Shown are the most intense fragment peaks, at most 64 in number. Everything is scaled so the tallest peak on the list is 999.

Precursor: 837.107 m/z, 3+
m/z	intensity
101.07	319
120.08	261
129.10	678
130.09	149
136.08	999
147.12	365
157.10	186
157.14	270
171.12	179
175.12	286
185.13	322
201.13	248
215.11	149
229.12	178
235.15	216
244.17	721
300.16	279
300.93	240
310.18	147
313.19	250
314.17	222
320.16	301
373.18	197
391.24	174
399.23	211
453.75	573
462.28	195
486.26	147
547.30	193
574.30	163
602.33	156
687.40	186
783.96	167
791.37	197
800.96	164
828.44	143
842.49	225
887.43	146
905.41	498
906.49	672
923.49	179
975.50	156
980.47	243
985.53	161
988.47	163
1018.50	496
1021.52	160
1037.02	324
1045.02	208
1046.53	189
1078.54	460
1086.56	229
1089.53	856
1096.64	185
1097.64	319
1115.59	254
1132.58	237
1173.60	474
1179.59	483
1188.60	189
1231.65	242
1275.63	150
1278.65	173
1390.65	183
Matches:
1. LAQFNIKDDSVVTGDPM(+15.99)SIAFPK | 99%
Mods: oxidation on M17
Elemental formula: C112H177N27O36S
Monoisotopic mass: 2508.2570 Da
Explained intensity: 45%
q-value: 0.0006
Observed mass: 2508.299 Da
Residues whose order the peaks leave open: L1-A2, F4-N5, K7-S10, P16-I19
Peaks accounted for: 101.07: imm. Q; 120.08: imm. F; 129.10: y1-H2O; 130.09: y1-NH3; 147.12: y1; 157.14: a2; 185.13: b2; 244.17: y2; 313.19: b3; 373.18: int. VTGD; 391.24: y3; 453.75: y8 2+; 462.28: y4; 574.30: b5; 687.40: b6; 842.49: y8-CH4SO; 906.49: y8; 1021.52: y9; 1078.54: y10; 1115.59: y11-CH4SO; 1132.58: b10; 1173.60: b22-NH3 2+; 1179.59: y11; 1231.65: b11; 1278.65: y12
Likely interfering peptide: GLIDSVALNEDGSIDR, charge 2, m/z 837.43; its peaks: 171.12: b2; 175.12: y1; 399.23: b4; 486.26: b5; 791.37: y7; 905.41: y8; 1018.50: y9; 1089.53: y10; 1188.60: y11; 1275.63: y12

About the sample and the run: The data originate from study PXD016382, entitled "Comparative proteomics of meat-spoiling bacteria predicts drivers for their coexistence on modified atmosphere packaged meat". Conditions of this sample: material: bacterial cells; medium: meat simulation medium; time: exponential growth phase. The digest was prepared with trypsin. Acquisition: HCD on Q Exactive HF-X.